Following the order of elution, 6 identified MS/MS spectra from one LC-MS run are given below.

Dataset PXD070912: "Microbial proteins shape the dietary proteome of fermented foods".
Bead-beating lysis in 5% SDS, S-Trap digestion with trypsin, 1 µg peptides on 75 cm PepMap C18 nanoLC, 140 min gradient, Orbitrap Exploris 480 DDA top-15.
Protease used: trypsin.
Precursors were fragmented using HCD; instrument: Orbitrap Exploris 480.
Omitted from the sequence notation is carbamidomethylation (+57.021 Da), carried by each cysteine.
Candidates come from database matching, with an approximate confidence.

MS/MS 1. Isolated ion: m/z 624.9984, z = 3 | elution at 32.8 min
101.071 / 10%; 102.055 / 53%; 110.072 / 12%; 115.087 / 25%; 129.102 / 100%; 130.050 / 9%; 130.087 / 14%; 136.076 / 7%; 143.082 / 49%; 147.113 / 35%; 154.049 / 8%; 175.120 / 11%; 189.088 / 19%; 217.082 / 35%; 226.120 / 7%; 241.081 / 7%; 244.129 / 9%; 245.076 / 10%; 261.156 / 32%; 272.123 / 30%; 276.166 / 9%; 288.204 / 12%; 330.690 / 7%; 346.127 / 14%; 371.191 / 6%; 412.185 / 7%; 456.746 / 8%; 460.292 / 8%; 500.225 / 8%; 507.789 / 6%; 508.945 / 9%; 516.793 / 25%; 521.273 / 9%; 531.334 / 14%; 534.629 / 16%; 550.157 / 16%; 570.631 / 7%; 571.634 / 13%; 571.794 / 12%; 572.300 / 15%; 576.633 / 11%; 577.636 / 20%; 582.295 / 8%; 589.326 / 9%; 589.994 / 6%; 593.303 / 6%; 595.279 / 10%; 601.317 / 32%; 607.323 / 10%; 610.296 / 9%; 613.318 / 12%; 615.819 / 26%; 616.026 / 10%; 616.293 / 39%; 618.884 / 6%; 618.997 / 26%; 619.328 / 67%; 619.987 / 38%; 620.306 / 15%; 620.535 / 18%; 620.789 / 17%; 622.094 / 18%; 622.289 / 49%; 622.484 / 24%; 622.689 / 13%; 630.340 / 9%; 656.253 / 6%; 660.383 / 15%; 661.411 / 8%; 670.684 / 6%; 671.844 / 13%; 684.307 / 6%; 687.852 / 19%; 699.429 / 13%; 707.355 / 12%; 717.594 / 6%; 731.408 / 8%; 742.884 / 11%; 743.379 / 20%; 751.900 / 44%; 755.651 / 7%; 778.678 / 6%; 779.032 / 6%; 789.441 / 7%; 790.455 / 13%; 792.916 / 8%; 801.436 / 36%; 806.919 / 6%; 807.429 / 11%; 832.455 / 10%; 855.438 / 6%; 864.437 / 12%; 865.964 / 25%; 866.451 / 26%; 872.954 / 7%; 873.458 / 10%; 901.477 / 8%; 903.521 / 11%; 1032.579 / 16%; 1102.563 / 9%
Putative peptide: AAEVKDRAAETAEAAKNK (almost certain)
Peaks accounted for: y1 = 147.113; y2 = 261.156; y4 = 460.292; y5 = 531.334; y6^2 = 330.690; y7 = 731.408; y8 = 832.455; y12^2 = 630.340; y13^2 = 687.852; y14^2 = 751.900; y15^2 = 801.436; y15^3 = 534.629; y16^2 = 865.964; y17^2 = 901.477; y17^3 = 601.317; b2 = 143.082; b3 = 272.123; b4 = 371.191; b9^2 = 456.746; b10^2 = 521.273; b11^2 = 571.794; b12^2 = 607.323; b13^2 = 671.844; b14^2 = 707.355; b15^2 = 742.884; b16^2 = 806.919; y1-18 = 129.102; y1-17 = 130.087; y14-17^2 = 743.379; y15-17^2 = 792.916; b17-17^2 = 855.438; a2 = 115.087; a3 = 244.129; parent-18^3 = 618.997; parent-17^3 = 619.328; immonium E = 102.055; b11^2+i = 572.300

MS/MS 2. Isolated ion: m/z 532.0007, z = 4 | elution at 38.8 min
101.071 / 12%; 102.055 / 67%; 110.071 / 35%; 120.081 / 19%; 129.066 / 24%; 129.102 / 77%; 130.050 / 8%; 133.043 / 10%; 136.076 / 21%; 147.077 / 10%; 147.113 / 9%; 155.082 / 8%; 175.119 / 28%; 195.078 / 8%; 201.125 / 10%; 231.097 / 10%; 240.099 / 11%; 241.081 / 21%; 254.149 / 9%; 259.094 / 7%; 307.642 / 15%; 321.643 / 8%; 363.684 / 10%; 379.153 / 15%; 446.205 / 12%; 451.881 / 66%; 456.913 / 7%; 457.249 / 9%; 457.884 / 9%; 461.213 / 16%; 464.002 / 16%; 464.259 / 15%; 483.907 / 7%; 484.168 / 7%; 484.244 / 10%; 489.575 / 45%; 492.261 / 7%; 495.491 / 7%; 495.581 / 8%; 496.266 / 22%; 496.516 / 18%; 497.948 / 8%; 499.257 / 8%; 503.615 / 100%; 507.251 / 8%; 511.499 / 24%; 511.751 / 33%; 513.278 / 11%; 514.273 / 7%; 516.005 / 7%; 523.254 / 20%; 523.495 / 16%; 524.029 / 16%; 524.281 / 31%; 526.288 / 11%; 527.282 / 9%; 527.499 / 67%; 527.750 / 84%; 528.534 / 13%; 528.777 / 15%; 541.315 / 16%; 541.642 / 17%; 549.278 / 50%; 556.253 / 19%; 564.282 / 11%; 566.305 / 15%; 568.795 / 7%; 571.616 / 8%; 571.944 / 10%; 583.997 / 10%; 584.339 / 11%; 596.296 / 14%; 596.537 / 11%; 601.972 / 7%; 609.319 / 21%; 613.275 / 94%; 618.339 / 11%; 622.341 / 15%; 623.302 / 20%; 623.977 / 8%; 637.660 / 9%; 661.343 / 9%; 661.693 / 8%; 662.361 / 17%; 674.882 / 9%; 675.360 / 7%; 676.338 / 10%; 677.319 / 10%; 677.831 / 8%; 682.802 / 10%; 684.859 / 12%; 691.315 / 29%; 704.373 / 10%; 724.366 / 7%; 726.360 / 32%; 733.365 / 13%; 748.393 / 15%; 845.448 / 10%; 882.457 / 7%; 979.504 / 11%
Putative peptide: EQHQHDENKPGVIGSM[Oxidation]FR (highly likely)
Peaks accounted for: y1 = 175.119; y4 = 556.253; y5 = 613.275; y6 = 726.360; y6^2 = 363.684; y8 = 882.457; y9 = 979.504; y13^2 = 733.365; y16^3 = 623.302; y4-64 = 492.261; y5-64 = 549.278; y6-64 = 662.361; b2-18 = 240.099; b2-17 = 241.081; b5-18^2 = 321.643; b6-18^2 = 379.153; b12-18^2 = 691.315; a1 = 102.055; parent-64^4 = 516.005; parent-18^4 = 527.499; parent-17^4 = 527.750; internal PGV = 254.149; immonium Q = 101.071; immonium H = 110.071; immonium F = 120.081

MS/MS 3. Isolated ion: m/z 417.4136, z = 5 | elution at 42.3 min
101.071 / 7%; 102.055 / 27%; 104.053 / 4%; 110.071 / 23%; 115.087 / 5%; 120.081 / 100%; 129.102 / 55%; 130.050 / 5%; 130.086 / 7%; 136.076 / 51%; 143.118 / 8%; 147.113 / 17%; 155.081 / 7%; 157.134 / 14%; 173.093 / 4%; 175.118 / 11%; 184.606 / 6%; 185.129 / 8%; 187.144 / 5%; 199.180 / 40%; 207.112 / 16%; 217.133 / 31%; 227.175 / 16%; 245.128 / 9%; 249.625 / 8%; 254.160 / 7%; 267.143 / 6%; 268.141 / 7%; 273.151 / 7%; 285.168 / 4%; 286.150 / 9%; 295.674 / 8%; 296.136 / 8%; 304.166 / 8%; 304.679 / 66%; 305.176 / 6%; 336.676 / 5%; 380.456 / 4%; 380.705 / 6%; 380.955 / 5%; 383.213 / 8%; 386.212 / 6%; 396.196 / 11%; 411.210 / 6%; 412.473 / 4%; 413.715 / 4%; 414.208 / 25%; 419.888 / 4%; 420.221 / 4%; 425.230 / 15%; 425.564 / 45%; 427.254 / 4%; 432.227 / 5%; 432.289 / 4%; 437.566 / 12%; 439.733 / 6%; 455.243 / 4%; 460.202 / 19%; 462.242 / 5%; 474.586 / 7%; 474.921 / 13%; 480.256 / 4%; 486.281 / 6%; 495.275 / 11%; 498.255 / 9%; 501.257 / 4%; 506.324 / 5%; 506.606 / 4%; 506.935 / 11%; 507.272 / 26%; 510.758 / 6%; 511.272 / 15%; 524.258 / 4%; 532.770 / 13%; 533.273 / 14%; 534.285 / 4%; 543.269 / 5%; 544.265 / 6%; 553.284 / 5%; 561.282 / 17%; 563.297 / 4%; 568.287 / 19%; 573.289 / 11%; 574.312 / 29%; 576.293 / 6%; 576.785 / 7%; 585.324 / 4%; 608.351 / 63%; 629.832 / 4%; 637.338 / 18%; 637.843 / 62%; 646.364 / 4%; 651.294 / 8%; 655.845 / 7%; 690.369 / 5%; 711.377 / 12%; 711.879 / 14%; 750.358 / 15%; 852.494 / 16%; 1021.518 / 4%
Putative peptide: SKEDLEAYSAHPSHVSVVK (almost certain)
Peaks accounted for: y1 = 147.113; y4 = 432.289; y8 = 852.494; y9^2 = 495.275; y11^2 = 574.312; y11^3 = 383.213; y12^2 = 655.845; y12^3 = 437.566; b3^2 = 173.093; b4 = 460.202; b5 = 573.289; y1-18 = 129.102; y1-17 = 130.086; y9-18^2 = 486.281; immonium E = 102.055; immonium H = 110.071; immonium Y = 136.076

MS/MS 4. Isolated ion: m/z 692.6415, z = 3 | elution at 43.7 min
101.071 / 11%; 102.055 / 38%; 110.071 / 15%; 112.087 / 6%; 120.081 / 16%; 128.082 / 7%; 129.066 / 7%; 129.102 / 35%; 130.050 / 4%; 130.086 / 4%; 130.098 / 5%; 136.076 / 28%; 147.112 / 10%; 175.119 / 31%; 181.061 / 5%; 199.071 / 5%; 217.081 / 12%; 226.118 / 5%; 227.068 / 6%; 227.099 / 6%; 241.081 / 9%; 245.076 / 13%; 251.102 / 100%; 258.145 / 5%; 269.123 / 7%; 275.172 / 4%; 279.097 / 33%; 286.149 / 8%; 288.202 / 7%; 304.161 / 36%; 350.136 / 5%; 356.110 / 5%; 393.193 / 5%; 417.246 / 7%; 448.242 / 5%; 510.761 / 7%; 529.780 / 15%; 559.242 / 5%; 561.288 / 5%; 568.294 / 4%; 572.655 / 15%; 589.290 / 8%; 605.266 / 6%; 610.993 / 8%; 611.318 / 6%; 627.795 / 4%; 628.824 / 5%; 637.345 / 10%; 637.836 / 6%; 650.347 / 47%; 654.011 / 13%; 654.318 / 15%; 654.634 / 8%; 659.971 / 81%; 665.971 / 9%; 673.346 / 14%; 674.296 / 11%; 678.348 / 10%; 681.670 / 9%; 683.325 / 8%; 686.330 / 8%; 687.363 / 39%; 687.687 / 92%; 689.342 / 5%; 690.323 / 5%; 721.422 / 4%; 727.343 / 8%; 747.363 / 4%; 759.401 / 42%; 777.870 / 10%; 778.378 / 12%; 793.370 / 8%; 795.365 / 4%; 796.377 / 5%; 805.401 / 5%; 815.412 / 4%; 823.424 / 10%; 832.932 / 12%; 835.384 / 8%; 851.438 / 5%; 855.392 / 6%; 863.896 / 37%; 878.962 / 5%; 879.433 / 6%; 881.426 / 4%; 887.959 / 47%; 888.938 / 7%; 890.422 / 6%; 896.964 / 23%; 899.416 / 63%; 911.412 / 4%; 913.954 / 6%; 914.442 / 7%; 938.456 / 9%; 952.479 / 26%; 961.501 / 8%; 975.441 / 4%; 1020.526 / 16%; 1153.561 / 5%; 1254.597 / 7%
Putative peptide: DYAGDTAQTSKDYAGDAAQK (almost certain)
Peaks accounted for: y1 = 147.112; y2 = 275.172; y4 = 417.246; y6 = 589.290; y11 = 1153.561; y12 = 1254.597; y12^2 = 627.795; y14^2 = 727.343; y15^2 = 777.870; y16^2 = 835.384; y17^2 = 863.896; y18^2 = 899.416; b2 = 279.097; b3 = 350.136; y1-18 = 129.102; y1-17 = 130.086; y2-17 = 258.145; y6-18^2 = 286.149; y13-17^2 = 683.325; y17-17^2 = 855.392; y18-18^2 = 890.422; a2 = 251.102; immonium Q = 101.071; immonium Y = 136.076; y15^2+i = 778.378

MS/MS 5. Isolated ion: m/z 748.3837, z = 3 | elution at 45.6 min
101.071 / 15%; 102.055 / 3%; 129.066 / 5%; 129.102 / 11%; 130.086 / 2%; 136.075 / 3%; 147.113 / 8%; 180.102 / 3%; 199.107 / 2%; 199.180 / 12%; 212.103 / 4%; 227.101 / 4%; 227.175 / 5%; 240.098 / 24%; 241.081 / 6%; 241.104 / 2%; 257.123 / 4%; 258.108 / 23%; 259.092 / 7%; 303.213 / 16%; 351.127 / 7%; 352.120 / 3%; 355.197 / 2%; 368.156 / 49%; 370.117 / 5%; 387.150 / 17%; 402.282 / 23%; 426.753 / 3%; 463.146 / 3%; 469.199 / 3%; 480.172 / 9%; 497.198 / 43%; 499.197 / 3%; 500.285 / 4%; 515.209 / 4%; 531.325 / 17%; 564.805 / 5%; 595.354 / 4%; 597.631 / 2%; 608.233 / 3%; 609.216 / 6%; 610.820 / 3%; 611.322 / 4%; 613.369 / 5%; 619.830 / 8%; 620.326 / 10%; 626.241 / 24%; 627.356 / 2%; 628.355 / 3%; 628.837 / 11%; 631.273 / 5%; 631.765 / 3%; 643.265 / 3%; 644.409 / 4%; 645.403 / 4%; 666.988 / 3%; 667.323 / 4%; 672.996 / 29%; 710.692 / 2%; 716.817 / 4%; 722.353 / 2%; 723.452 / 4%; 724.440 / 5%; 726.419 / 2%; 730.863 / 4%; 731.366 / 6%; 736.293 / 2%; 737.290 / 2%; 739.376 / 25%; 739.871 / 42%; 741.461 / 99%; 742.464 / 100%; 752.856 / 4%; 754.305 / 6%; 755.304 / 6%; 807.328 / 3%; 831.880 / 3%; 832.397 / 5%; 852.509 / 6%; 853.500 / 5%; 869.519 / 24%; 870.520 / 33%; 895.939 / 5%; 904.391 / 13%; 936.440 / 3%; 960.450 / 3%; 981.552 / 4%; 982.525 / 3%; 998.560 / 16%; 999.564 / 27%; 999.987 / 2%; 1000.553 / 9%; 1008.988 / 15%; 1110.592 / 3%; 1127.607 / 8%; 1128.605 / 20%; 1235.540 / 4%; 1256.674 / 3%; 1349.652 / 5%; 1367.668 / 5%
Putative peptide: LLPEKGTPEYEEMVKSHQK (highly likely)
Peaks accounted for: y1 = 147.113; y5 = 627.356; y6 = 726.419; y12^2 = 752.856; y15^2 = 895.939; y16^2 = 960.450; y17^2 = 1008.988; y17^3 = 672.996; y18^3 = 710.692; b2 = 227.175; b10 = 1128.605; b10^2 = 564.805; y1-18 = 129.102; y1-17 = 130.086; y17-18^2 = 999.987; b10-18 = 1110.592; a2 = 199.180; immonium Q = 101.071; immonium E = 102.055; immonium Y = 136.075

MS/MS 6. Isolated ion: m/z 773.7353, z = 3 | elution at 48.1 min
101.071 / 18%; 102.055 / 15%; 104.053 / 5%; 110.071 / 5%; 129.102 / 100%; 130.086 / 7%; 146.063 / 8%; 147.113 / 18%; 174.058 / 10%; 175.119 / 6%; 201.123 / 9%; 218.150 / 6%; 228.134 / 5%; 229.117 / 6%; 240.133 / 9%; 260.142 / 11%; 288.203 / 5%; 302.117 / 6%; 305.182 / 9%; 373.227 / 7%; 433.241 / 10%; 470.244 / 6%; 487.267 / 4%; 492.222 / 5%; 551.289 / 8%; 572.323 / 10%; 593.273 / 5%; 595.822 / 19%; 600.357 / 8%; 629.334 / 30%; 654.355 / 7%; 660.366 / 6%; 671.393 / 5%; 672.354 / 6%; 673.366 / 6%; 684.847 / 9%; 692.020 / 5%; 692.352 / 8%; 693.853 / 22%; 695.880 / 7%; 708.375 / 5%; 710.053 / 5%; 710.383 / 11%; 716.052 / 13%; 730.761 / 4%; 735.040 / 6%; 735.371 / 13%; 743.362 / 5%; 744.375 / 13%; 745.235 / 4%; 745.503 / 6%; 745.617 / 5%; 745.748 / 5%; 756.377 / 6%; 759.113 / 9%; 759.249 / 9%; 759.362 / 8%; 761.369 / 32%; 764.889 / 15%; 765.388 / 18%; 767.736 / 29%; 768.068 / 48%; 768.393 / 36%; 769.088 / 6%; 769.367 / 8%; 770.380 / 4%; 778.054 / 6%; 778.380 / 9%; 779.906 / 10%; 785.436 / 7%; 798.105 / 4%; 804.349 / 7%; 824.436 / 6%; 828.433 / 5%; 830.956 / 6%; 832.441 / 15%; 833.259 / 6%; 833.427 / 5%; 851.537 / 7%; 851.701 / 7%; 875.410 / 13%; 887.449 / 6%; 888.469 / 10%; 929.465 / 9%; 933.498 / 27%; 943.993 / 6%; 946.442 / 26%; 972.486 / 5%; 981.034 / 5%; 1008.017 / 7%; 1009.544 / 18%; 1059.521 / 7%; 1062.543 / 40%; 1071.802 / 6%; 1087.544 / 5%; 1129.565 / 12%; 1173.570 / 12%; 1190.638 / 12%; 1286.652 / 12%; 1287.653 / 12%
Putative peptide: [Acetyl]-MQGGKKAGESIKETATNIGASAK (almost certain)
Peaks accounted for: y1 = 147.113; y2 = 218.150; y3 = 305.182; y5 = 433.241; y7 = 660.366; y9 = 832.441; y10 = 933.498; y11 = 1062.543; y12 = 1190.638; y12^2 = 595.822; y14^2 = 695.880; y17^2 = 824.436; y18^2 = 888.469; y20^2 = 981.034; y20^3 = 654.355; y21^2 = 1009.544; y21^3 = 673.366; y22^3 = 716.052; b1 = 174.058; b2 = 302.117; b6 = 672.354; b11 = 1129.565; b12^2 = 629.334; b13^2 = 693.853; b14^2 = 744.375; b15^2 = 779.906; b17^2 = 887.449; b18^2 = 943.993; b19^2 = 972.486; b20^2 = 1008.017; y1-18 = 129.102; y1-17 = 130.086; y2-17 = 201.123; b13-18^2 = 684.847; b14-18^2 = 735.371; a1 = 146.063; parent-18^3 = 767.736; parent-17^3 = 768.068; internal NI = 228.134; immonium Q = 101.071; immonium E = 102.055; immonium M = 104.053